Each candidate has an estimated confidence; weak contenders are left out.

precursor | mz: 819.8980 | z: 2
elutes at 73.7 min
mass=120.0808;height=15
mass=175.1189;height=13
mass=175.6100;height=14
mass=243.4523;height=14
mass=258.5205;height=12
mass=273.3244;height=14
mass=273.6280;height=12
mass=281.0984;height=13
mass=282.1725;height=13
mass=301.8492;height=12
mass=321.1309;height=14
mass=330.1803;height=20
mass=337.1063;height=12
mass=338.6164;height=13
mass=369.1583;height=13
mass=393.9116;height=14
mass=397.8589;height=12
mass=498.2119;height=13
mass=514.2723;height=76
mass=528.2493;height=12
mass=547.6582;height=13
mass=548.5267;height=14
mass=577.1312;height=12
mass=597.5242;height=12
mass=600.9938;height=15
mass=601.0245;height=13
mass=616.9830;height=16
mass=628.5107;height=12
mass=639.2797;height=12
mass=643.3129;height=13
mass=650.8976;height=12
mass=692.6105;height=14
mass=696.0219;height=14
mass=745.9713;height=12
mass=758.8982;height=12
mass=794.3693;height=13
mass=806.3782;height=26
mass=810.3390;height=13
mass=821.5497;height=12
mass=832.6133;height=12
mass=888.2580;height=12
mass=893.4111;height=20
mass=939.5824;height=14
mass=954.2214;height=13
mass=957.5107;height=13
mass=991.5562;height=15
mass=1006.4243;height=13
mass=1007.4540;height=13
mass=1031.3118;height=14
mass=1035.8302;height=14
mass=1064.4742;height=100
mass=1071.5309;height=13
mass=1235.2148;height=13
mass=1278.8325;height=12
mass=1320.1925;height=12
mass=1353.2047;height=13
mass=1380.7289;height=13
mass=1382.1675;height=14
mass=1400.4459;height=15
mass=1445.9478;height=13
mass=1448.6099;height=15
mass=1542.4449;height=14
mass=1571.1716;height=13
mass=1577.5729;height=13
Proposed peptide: VTFNLGNSYEPNQR
P(correct): 99%
Modifications: none
Molecular formula: C71H107N21O24
Calculated monoisotopic mass: 1637.7798 Da
Error: +1.0 ppm
Bonds covered: 7 of 13
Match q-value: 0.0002
Order not fixed by the main ion series: V1-L5, P11-Q13
Explained peaks: 120.0808 = F immonium; 175.1189 = y1; 330.1803 = b3-H2O; 514.2723 = y4; 643.3129 = y5; 806.3782 = y6; 893.4111 = y7; 1007.4540 = y8; 1064.4742 = y9

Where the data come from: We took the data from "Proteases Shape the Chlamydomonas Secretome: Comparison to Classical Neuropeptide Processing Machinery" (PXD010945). The material is from Chlamydomonas reinhardtii. Conditions of this sample: material: soluble secretome of mating gametes; extract: SDS-PAGE gel slice, tryptic digest. Digestion was done with trypsin. Instrument for these spectra: Orbitrap Fusion.